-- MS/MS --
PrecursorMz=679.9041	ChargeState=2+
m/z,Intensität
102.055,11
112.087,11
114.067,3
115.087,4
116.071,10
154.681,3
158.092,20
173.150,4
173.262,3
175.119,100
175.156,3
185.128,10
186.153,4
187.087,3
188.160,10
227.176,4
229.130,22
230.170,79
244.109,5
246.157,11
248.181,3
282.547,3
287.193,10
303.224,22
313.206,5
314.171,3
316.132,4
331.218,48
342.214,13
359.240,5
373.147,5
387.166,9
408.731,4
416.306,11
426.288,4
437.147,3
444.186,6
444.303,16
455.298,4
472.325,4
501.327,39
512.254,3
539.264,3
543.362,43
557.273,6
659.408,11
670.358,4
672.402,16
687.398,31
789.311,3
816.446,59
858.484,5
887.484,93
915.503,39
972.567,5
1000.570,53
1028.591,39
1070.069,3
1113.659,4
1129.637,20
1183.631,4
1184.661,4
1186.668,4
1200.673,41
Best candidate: [+229.1629]-TLGWEALLAR [0.99]
Modified residues: a TMT 6/10/11-plex tag on the N-terminus | Formula: C60[13C]4H104N15[15N]O16 | Theoretical neutral mass: 1357.7921 Da | Residues the ladder does not order: none
Assigned peaks:
102.055,imm E
112.087,imm R-NH3
158.092,y1-NH3
175.119,y1
185.128,int(AL)
227.176,int(LL)
229.130,y2-NH3
230.170,cleaved tag
244.109,int(GW)
246.157,y2
303.224,a1
314.171,int(EAL)
316.132,int(WE)
331.218,b1
342.214,y3-NH3
359.240,y3
387.166,int(WEA)
416.306,a2
426.288,b2-H2O
444.186,int(GWEA)
444.303,b2
455.298,y4-NH3
472.325,y4
501.327,b3
543.362,y5
659.408,a4
672.402,y6
687.398,b4
816.446,b5
858.484,y7
887.484,b6
915.503,y8
972.567,a7
1000.570,b7
1028.591,y9
1113.659,b8

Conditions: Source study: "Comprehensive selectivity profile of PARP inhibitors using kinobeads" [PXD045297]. Species sampled: Homo sapiens. Lysate mix (HEK293, K-562, placenta, HepG2) incubated with kinobeads and inhibitor dose series (30 uM start, 5-fold dilution); TMT labelled, no offline fractionation, Orbitrap LC-MS/MS. Digestion was done with trypsin.